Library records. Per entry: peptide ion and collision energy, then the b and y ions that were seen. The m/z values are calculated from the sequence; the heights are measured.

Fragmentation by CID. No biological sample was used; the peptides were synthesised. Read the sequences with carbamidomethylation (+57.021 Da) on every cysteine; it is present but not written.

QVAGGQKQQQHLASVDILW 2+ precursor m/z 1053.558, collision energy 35
299.1714 1 [b3]
318.1812 1 [y2]
356.1928 1 [b4]
413.2143 3 [b5]
431.2653 1 [y3]
527.2755 1 [b10++]
527.2900 1 [y9++]
541.2729 2 [b6]
546.2922 2 [y4]
591.3193 1 [y10++]
595.8049 2 [b11++]
645.3607 4 [y5]
652.3469 5 [b12++]
655.3486 1 [y11++]
669.3679 3 [b7]
687.8655 3 [b13++]
719.3779 3 [y12++]
731.3815 5 [b14++]
732.3926 6 [y6]
780.9157 14 [b15++]
783.4254 4 [y13++]
797.4265 3 [b8]
803.4298 10 [y7]
838.4291 57 [b16++]
847.4547 3 [y14++]
894.9712 54 [b17++]
904.4761 12 [y16++]
916.5139 6 [y8]
925.4850 8 [b9]
939.9947 20 [y17++]
951.5132 100 [b18++]
989.5289 7 [y18++]
1053.5436 1 [b10]
1053.5728 1 [y9]
1181.6313 4 [y10]
1190.6025 5 [b11]
1303.6865 8 [b12]
1309.6899 3 [y11]
1374.7236 11 [b13]
1437.7485 4 [y12]
1461.7557 3 [b14]
1560.8241 4 [b15]
1565.8435 3 [y13]
1675.8511 3 [b16]
1693.9020 1 [y14]
1750.9235 1 [y15]
1807.9449 1 [y16]
1878.9821 1 [y17]

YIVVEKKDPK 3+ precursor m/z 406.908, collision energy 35
147.1128 1 [y1]
180.0999 1 [y3++]
244.1474 30 [y4++]
244.1656 30 [y2]
277.1547 5 [b2]
308.1949 1 [y5++]
359.1925 1 [y3]
366.7182 1 [b6++]
376.2231 1 [b3]
422.2504 1 [y7++]
430.7657 1 [b7++]
471.7846 13 [y8++]
475.2915 1 [b4]
488.2791 100 [b8++]
528.3266 3 [y9++]
604.3341 1 [b5]
615.3824 1 [y5]
732.4291 1 [b6]
744.4250 1 [y6]
843.4935 1 [y7]
860.5240 1 [b7]
942.5618 1 [y8]
975.5510 1 [b8]

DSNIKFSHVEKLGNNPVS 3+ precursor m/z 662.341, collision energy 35
203.0663 2 [b2]
205.1183 1 [y2]
302.1711 9 [y3]
317.1092 3 [b3]
353.1819 1 [b6++]
416.2140 2 [y4]
430.1932 4 [b4]
465.2274 25 [b8++]
514.7616 12 [b9++]
528.7878 3 [y10++]
530.2569 2 [y5]
558.2882 3 [b5]
579.2829 35 [b10++]
587.2784 4 [y6]
597.3173 5 [y11++]
640.8333 3 [y12++]
643.3304 9 [b11++]
699.8724 15 [b12++]
700.3624 15 [y7]
705.3566 2 [b6]
714.3675 3 [y13++]
728.3832 8 [b13++]
778.4150 21 [y14++]
785.4046 13 [b14++]
792.3887 3 [b7]
828.4574 7 [y8]
834.9570 20 [y15++]
842.4261 100 [b15++]
890.9525 2 [b16++]
891.9785 7 [y16++]
929.4476 12 [b8]
935.4945 1 [y17++]
940.4867 12 [b17++]
957.5000 18 [y9]
1028.5160 2 [b9]
1056.5684 8 [y10]
1157.5586 1 [b10]
1193.6273 1 [y11]
1280.6593 1 [y12]

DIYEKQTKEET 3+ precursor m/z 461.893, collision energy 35
229.1183 9 [b2]
249.1081 1 [y2]
304.1503 1 [y5++]
325.1632 1 [b5++]
368.1796 1 [y6++]
378.1507 1 [y3]
389.1925 1 [b6++]
392.1816 1 [b3]
432.2271 1 [y7++]
439.7163 1 [b7++]
496.7484 2 [y8++]
503.7638 1 [b8++]
506.2457 1 [y4]
521.2242 1 [b4]
568.2852 1 [b9++]
578.2800 100 [y9++]
607.2933 1 [y5]
632.8064 4 [b10++]
634.8221 1 [y10++]
649.3192 1 [b5]
735.3519 1 [y6]
777.3777 1 [b6]
863.4469 1 [y7]
878.4254 1 [b7]
1006.5204 1 [b8]

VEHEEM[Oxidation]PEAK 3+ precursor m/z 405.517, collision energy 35
147.1128 4 [y1]
183.5922 1 [b3++]
218.1499 35 [y2]
222.6263 18 [y4++]
229.1183 2 [b2]
296.1440 4 [y5++]
312.6348 19 [b5++]
347.1925 3 [y3]
360.6653 4 [y6++]
366.1772 5 [b3]
386.1525 49 [b6++]
425.1866 2 [y7++]
434.6789 3 [b7++]
444.2453 100 [y4]
493.7160 6 [y8++]
495.2198 8 [b4]
499.2002 36 [b8++]
534.7188 6 [b9++]
558.2373 13 [y9++]
591.2807 5 [y5]
624.2624 5 [b5]
720.3232 1 [y6]
771.2978 15 [b6]

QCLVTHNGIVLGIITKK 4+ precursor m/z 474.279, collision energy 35
138.1075 1 [y2++]
147.1128 6 [y1]
163.7847 1 [y4+++]
201.4794 5 [y5+++]
220.4865 1 [y6+++]
245.1734 14 [y4++]
258.1812 2 [y7+++]
275.2078 4 [y2]
289.0965 3 [b2]
291.2040 1 [y8+++]
301.7154 7 [y5++]
330.2262 17 [y6++]
370.1814 2 [b6++]
376.2554 21 [y3]
385.9202 8 [y11+++]
386.7682 15 [y7++]
402.1806 3 [b3]
427.2029 3 [b7++]
431.6065 23 [y12+++]
436.3024 14 [y8++]
489.3395 42 [y4]
492.8444 16 [y9++]
498.3118 100 [y14+++]
501.2490 2 [b4]
512.2557 7 [b9++]
521.3552 10 [y10++]
536.0065 39 [y15+++]
561.7899 10 [b10++]
578.3766 14 [y11++]
583.3344 10 [b16+++]
589.3501 5 [y16+++]
602.2966 7 [b5]
602.4236 7 [y5]
618.3319 20 [b11++]
646.8427 16 [b12++]
646.9061 16 [y12++]
659.4450 26 [y6]
697.4299 8 [y13++]
703.3846 5 [b13++]
739.3556 1 [b6]
759.9267 1 [b14++]
772.5291 5 [y7]
803.5062 2 [y15++]
810.4505 1 [b15++]
853.3985 1 [b7]
871.5975 1 [y8]
874.4980 1 [b16++]
910.4200 1 [b8]
984.6816 1 [y9]
1023.5040 1 [b9]
1041.7030 1 [y10]
1122.5724 1 [b10]
1292.6780 1 [b12]
1292.8049 1 [y12]

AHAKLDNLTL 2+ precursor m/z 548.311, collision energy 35
209.1033 22 [b2]
233.1496 22 [y2]
261.1634 1 [b5++]
280.1404 8 [b3]
346.2336 2 [y3]
375.6983 1 [b7++]
408.2354 5 [b4]
408.7449 5 [y7++]
432.2403 13 [b8++]
444.2635 2 [y8++]
460.2766 18 [y4]
482.7642 100 [b9++]
512.7929 19 [y9++]
521.3195 9 [b5]
575.3035 1 [y5]
636.3464 12 [b6]
688.3876 2 [y6]
750.3893 6 [b7]
816.4825 8 [y7]
863.4734 40 [b8]
887.5197 35 [y8]
964.5211 5 [b9]
1024.5786 1 [y9]

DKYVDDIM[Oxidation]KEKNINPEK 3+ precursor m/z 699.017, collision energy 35
204.0999 1 [b3++]
244.1292 4 [b2]
276.1554 1 [y2]
300.6712 1 [y5++]
311.1476 1 [b5++]
368.6610 1 [b6++]
373.2082 8 [y3]
407.1925 7 [b3]
421.7402 1 [y7++]
425.2031 1 [b7++]
486.2614 1 [y8++]
487.2511 3 [y4]
506.2609 5 [b4]
550.3090 2 [y9++]
600.3351 2 [y5]
621.2878 8 [b5]
623.8267 2 [y10++]
627.2896 1 [b10++]
680.3687 25 [y11++]
691.3370 2 [b11++]
714.3781 5 [y6]
736.3148 5 [b6]
737.8821 15 [y12++]
748.3585 2 [b12++]
795.3956 14 [y13++]
804.9005 5 [b13++]
842.4730 5 [y7]
844.9298 46 [y14++]
849.3989 2 [b7]
861.9220 12 [b14++]
910.4484 2 [b15++]
926.4615 100 [y15++]
971.5156 3 [y8]
974.9697 7 [b16++]
990.5090 1 [y16++]
996.4343 1 [b8]
1099.6106 2 [y9]
1124.5293 1 [b9]
1246.6460 1 [y10]
1253.5718 1 [b10]
1359.7301 1 [y11]
1381.6667 1 [b11]
1608.7938 1 [b13]

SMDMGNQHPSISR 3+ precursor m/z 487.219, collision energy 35
175.1190 1 [y1]
188.1212 1 [y3++]
219.0798 6 [b2]
262.1510 1 [y2]
280.1635 1 [y5++]
334.1067 5 [b3]
348.6930 1 [y6++]
375.2350 1 [y3]
412.7223 1 [y7++]
451.1682 1 [b8++]
462.2671 1 [y4]
465.1472 4 [b4]
469.7438 4 [y8++]
498.2545 15 [y9++]
522.1687 3 [b5]
559.3198 2 [y5]
563.7747 9 [y10++]
599.7526 7 [b11++]
621.2882 100 [y11++]
636.2116 1 [b6]
686.8085 1 [y12++]
696.3787 1 [y6]
764.2702 1 [b7]
824.4373 1 [y7]
901.3291 1 [b8]

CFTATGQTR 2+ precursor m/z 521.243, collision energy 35
175.1190 2 [y1]
231.1270 1 [y4++]
276.1666 7 [y2]
308.1064 39 [b2]
317.1694 1 [y6++]
404.2252 4 [y3]
409.1540 27 [b3]
441.2274 1 [y8++]
461.2467 35 [y4]
480.1911 8 [b4]
562.2944 42 [y5]
581.2388 8 [b5]
633.3315 41 [y6]
638.2603 1 [b6]
734.3792 100 [y7]
766.3188 3 [b7]
867.3665 2 [b8]
881.4476 2 [y8]

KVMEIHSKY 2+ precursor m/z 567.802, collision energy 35
182.0812 1 [y1]
228.1707 4 [b2]
301.1725 1 [b5++]
310.1761 8 [y2]
324.1792 1 [y5++]
359.2112 2 [b3]
369.7020 2 [b6++]
388.7005 1 [y6++]
397.2082 15 [y3]
413.2180 4 [b7++]
454.2207 3 [y7++]
477.2655 100 [b8++]
488.2537 6 [b4]
503.7549 6 [y8++]
534.2671 16 [y4]
601.3378 11 [b5]
647.3511 12 [y5]
738.3967 27 [b6]
776.3937 10 [y6]
825.4287 21 [b7]
907.4342 38 [y7]
953.5237 2 [b8]
1006.5026 26 [y8]

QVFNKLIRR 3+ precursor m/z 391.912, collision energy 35
175.1190 15 [y1]
222.6557 2 [y3++]
228.1343 13 [b2]
279.1977 16 [y4++]
331.2201 4 [y2]
343.2452 5 [y5++]
375.2027 12 [b3]
400.2667 18 [y6++]
444.3041 6 [y3]
473.8009 100 [y7++]
489.2456 1 [b4]
500.3085 18 [b8++]
523.3351 16 [y8++]
557.3882 1 [y4]
685.4832 1 [y5]
730.4246 1 [b6]

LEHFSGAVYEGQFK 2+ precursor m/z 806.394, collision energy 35
243.1339 1 [b2]
294.1812 2 [y2]
380.1928 12 [b3]
421.2138 1 [b8++]
422.2398 1 [y3]
435.7214 1 [y7++]
471.2400 1 [y8++]
479.2613 9 [y4]
527.2612 10 [b4]
543.2667 1 [y10++]
567.2667 1 [b10++]
595.7775 1 [b11++]
608.3038 7 [y5]
614.2933 9 [b5]
616.8010 1 [y11++]
659.8068 1 [b12++]
671.3148 3 [b6]
685.3304 100 [y12++]
733.3409 2 [b13++]
742.3519 11 [b7]
749.8517 5 [y13++]
771.3672 25 [y6]
841.4203 17 [b8]
870.4356 15 [y7]
941.4727 6 [y8]
998.4942 27 [y9]
1004.4836 7 [b9]
1085.5262 57 [y10]
1133.5262 10 [b10]
1190.5476 1 [b11]
1232.5946 32 [y11]
1318.6062 5 [b12]
1369.6536 3 [y12]
1465.6747 3 [b13]
1498.6962 1 [y13]